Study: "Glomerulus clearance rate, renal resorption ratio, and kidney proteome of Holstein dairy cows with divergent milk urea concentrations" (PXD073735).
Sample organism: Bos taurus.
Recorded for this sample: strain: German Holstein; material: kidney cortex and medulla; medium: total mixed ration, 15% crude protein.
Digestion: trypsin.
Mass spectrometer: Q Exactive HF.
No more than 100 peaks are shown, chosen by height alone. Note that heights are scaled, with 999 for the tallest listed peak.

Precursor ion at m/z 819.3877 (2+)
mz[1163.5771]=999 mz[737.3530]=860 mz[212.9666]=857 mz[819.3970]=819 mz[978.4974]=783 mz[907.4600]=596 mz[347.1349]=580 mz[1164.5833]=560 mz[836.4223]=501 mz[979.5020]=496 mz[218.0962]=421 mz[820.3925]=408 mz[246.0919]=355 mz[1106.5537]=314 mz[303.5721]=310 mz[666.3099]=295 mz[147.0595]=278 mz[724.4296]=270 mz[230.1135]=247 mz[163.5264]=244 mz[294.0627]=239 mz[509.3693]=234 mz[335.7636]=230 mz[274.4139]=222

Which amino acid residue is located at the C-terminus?
Arginine, written R.

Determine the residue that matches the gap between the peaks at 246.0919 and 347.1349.
A gap of 101.0430 fits threonine (T), residue mass 101.0477.

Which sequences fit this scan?
C[Propionamide]ATQGQAAVAQSFER 0.99

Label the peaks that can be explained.
y_5: 666.31
y_6: 737.35
y_7: 836.42
y_8: 907.46
y_9: 978.50
y_10: 1106.55
y_11: 1163.58
b_2: 246.09
b_3: 347.13
a_1: 147.06
a_2: 218.10
internal TQ: 230.11
y_9 M+1: 979.50
y_11 M+1: 1164.58

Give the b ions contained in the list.
b2 and b3.

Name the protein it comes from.
Kynurenine aminotransferase 1 (KYAT1, A0AAA9TKC4), residues 295 to 309; it is shared, with other genes numbering 1.

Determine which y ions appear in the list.
y5, y6, y7, y8, y9, y10 and y11.

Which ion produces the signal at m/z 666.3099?
What appears at m/z 666.3099 is y_5, namely the last 5 residues (QSFER), charge 1+.